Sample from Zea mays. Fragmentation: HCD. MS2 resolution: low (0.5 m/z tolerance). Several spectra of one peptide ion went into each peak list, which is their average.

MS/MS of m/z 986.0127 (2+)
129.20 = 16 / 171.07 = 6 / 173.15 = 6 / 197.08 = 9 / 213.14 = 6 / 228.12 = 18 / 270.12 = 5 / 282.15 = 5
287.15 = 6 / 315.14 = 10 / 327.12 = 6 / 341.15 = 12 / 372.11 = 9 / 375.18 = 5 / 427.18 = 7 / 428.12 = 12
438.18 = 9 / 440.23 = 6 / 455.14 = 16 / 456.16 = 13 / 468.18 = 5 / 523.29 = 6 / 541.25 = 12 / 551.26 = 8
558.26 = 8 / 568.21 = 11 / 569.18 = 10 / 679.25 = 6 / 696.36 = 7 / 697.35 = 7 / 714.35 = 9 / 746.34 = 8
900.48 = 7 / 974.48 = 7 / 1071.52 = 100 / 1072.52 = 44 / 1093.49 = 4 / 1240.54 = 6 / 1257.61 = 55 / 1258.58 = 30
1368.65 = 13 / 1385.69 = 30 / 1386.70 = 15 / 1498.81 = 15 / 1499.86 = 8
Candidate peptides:
1. TGSNLLQWPVEEVETLR	90%
Modifications: none
Elemental formula: C87H139N23O29
Theoretical neutral mass: 1970.0109 Da
Fragment matches:
y6+ 746.34
y8+ 974.48
y9+ 1071.52
y10+ 1257.61
y11+ 1385.69
y12+ 1498.81
b7+ 714.35
b8+ 900.48
y2-H2O+ 270.12
y3-NH3+ 372.11
y10-NH3+ 1240.54
y11-NH3+ 1368.65
b3-H2O+ 228.12
b5-H2O+ 455.14
b6-H2O+ 568.21
b7-H2O+ 696.36
b7-NH3+ 697.35
a6+ 558.26
y9+ 13C 1072.52
y10+ 13C 1258.58
y11+ 13C 1386.70
y12+ 13C 1499.86